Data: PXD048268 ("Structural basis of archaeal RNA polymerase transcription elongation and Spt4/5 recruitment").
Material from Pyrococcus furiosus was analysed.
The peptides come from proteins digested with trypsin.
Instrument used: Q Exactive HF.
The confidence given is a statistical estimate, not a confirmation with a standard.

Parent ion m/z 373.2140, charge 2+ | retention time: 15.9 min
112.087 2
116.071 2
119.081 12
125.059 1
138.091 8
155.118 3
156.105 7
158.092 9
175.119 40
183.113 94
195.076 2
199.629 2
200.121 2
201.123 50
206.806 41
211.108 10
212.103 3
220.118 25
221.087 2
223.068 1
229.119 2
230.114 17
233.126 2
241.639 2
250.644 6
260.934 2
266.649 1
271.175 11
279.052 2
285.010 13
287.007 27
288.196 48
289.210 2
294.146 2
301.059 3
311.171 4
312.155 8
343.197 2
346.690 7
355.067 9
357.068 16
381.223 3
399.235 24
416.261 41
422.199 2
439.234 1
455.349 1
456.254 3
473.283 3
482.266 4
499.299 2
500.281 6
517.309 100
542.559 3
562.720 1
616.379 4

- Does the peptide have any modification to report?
  Negative.

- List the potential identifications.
  VTEGIAR
Confidence in the match: 0.85
Lower-ranked matches: none found

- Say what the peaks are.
  183.113 (b2-H2O), 201.123 (b2), 416.261 (y4), 175.119 (y1), 399.235 (y4-NH3), 158.092 (y1-NH3), 312.155 (b3-H2O), 500.281 (b5), 482.266 (b5-H2O), 200.121 (y4-NH3²⁺), 112.087 (R-NH3 immonium)

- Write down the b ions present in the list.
  b2 and b5.

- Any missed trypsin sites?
  The peptide contains none.

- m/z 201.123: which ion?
  The signal at m/z 201.123 corresponds to b2, namely the first 2 residues (VT), charge 1+.

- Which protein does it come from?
  Archaeal glutamate synthase [NADPH] (PFDSM3638_00970, A0A5C0XN04), residues 260 to 266.